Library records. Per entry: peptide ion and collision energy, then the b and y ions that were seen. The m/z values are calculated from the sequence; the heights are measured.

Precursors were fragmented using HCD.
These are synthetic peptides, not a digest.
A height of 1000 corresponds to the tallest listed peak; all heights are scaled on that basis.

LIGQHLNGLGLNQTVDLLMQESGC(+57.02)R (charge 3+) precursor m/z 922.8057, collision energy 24
175.119:79 (y1),227.175:55 (b2),335.150:59 (y2),392.171:243 (y3),412.255:10 (b4),434.176:48 (y7^2+),
479.203:348 (y4),490.718:16 (y8^2+),502.288:20 (b10^2+),547.260:36 (y9^2+),549.314:27 (b5),558.830:18 (b11^2+),
604.774:12 (y10^2+),608.246:334 (y5),615.851:59 (b12^2+),654.308:24 (y11^2+),662.398:33 (b6),679.881:204 (b13^2+),
704.832:13 (y12^2+),730.404:251 (b14^2+),736.304:556 (y6),768.861:17 (y13^2+),776.441:67 (b7),779.939:81 (b15^2+),
825.882:17 (y14^2+),833.463:40 (b8),837.452:560 (b16^2+),867.345:1000 (y7),893.994:297 (b17^2+),910.935:14 (y16^2+),
946.547:202 (b9),950.536:165 (b18^2+),980.429:531 (y8),995.988:11 (y18^2+),1003.568:80 (b10),1016.056:60 (b19^2+),
1080.086:46 (b20^2+),1093.513:180 (y9),1116.652:169 (b11),1144.607:51 (b21^2+),1188.123:19 (b22^2+),1208.540:546 (y10),
1230.695:108 (b12),1270.621:20 (y23^2+),1307.608:216 (y11),1358.754:61 (b13),1408.656:125 (y12),1459.802:30 (b14),
1536.714:21 (y13),1558.870:24 (b15),1650.757:14 (y14),1673.897:26 (b16),1786.981:15 (b17),1900.065:17 (b18)

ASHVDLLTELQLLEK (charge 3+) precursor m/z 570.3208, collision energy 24
147.113:169 (y1),159.076:13 (b2),255.619:4 (b5^2+),276.155:262 (y2),296.135:44 (b3),312.161:32 (b6^2+),
315.695:38 (y5^2+),368.703:93 (b7^2+),372.237:162 (y6^2+),389.239:236 (y3),395.204:58 (b4),419.227:203 (b8^2+),
436.758:27 (y7^2+),483.748:139 (b9^2+),487.282:376 (y8^2+),502.324:379 (y4),510.231:142 (b5),540.290:112 (b10^2+),
543.824:19 (y9^2+),604.320:174 (b11^2+),623.315:1000 (b6),630.382:757 (y5),660.862:129 (b12^2+),717.404:26 (b13^2+),
736.399:740 (b7),743.466:941 (y6),775.943:4 (y13^2+),781.925:4 (b14^2+),837.446:150 (b8),872.509:625 (y7),
966.489:312 (b9),973.556:662 (y8),1079.573:47 (b10),1086.641:4 (y9),1207.632:46 (b11),1320.716:15 (b12)

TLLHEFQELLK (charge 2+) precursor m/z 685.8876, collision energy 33
147.113:699 (y1),215.139:845 (b2),260.197:317 (y2),328.223:49 (b3),373.281:129 (y3),435.229:57 (b7^2+),
465.282:149 (b4),499.751:152 (b8^2+),502.324:47 (y4),522.280:1000 (y8^2+),578.822:539 (y9^2+),594.325:172 (b5),
630.382:57 (y5),635.364:109 (y10^2+),741.393:104 (b6),777.451:194 (y6),869.452:83 (b7),906.493:338 (y7),
998.494:246 (b8),1043.552:317 (y8),1111.578:160 (b9),1156.636:152 (y9),1224.662:43 (b10)

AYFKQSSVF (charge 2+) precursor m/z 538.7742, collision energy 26
166.086:1000 (y1),235.108:262 (b2),265.155:131 (y2),319.668:6 (b5^2+),352.187:9 (y3),382.176:38 (b3),
406.701:59 (b7^2+),421.724:39 (y7^2+),456.235:12 (b8^2+),503.256:37 (y8^2+),510.271:15 (b4),567.277:27 (y5),
638.330:43 (b5),695.372:152 (y6),725.362:79 (b6),812.394:380 (b7),842.441:545 (y7),911.462:539 (b8),
1005.504:11 (y8)

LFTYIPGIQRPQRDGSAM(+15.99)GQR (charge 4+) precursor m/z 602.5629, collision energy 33
175.119:72 (y1),261.160:184 (b2),360.199:31 (y3),362.207:41 (b3),525.271:18 (b4),558.281:22 (y15^3+),
578.271:8 (y5),590.632:747 (y16^3+),609.786:21 (y11^2+),628.327:225 (y17^3+),682.681:279 (y18^3+),683.351:91 (b18^3+),
702.358:19 (b19^3+),716.364:1000 (y19^3+),722.325:26 (y7),765.387:186 (y20^3+),808.408:31 (y14^2+),836.918:13 (y15^2+),
885.445:97 (y16^2+)

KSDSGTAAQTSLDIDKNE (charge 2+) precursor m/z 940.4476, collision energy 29
148.060:135 (y1),262.103:263 (y2),331.161:293 (b3),390.198:717 (y3),505.225:627 (y4),576.262:233 (b6),
618.309:600 (y5),647.299:304 (b7),718.337:401 (b8),733.336:238 (y6),846.395:452 (b9),866.921:1000 (b17^2+),
947.443:271 (b10),1034.475:465 (b11),1034.500:465 (y9),1147.559:303 (b12),1233.596:238 (y11),1262.586:591 (b13),
1375.670:251 (b14)

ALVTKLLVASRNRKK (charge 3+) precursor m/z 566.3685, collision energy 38
147.113:823 (y1),185.128:542 (b2),275.208:82 (y2),284.197:47 (b3),536.341:183 (y9^2+),592.883:658 (y10^2+),
656.930:390 (y11^2+),707.454:1000 (y12^2+),756.988:614 (y13^2+),813.531:56 (y14^2+)

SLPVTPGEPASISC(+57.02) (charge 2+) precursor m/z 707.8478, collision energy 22
179.048:284 (y1),201.123:45 (b2),266.081:617 (y2),298.176:327 (b3),379.165:54 (y3),397.245:181 (b4),
466.197:37 (y4),498.292:352 (b5),537.234:8 (y5),595.345:12 (b6),634.286:1000 (y6),781.409:480 (b8),
820.351:23 (y8),917.403:916 (y9),949.499:97 (b10),1018.451:381 (y10),1036.531:62 (b11),1149.615:213 (b12),
1214.572:17 (y12),1236.647:68 (b13)

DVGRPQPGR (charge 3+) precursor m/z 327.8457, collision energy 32
165.100:16 (y3^2+),175.119:157 (y1),215.103:17 (b2),232.140:41 (y2),277.656:123 (y5^2+),329.193:335 (y3),
355.706:40 (y6^2+),375.698:74 (b7^2+),384.217:1000 (y7^2+),433.751:44 (y8^2+),457.252:45 (y4),554.305:518 (y5),
750.389:7 (b7)

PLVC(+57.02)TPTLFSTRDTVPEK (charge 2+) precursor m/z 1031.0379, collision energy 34
147.113:207 (y1),211.144:922 (b2),276.155:66 (y2),310.213:300 (b3),373.208:803 (y3),470.243:163 (b4),
590.304:54 (y10^2+),796.420:54 (y14^2+),876.435:90 (y15^2+),945.500:60 (y8),1032.532:107 (y9),1179.600:156 (y10),
1292.684:75 (y11),1490.785:1000 (y13),1589.799:73 (b14),1591.833:157 (y14),1688.868:188 (b15),1751.863:273 (y15)